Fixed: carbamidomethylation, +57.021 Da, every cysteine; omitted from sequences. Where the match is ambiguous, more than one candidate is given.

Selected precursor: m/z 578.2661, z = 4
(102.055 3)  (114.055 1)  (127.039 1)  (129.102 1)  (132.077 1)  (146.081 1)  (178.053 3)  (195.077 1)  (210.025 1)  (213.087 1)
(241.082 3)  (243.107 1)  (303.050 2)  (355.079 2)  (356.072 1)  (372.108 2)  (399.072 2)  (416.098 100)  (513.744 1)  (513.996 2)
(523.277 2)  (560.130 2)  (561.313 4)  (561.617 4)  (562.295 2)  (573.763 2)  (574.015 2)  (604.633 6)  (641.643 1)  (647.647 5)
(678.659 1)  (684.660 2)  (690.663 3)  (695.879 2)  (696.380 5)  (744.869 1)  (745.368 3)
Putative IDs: {"(pyro)-QEEEEDNRDSSMKLSFRAR": "good, 90%"}
Modified residues: cyclisation to pyroglutamate on the N-terminus; Bond coverage: 5 of 18; Source protein: Chromogranin-A (CHGA, P10645); Species: Homo sapiens
Fragment annotation: 102.055 imm E | 213.087 a2 | 241.082 b2 | 523.277 y13+++ | 561.617 y14+++ | 573.763 p-H2O++++ | 574.015 p-NH3++++ | 604.633 y15+++ | 647.647 y16+++ | 690.663 y17+++

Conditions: The material is from Homo sapiens. Recorded for this sample: genotype: CPE knockout. The experiment did not involve protease digestion of the sample. The spectra were recorded on Orbitrap Exploris 480.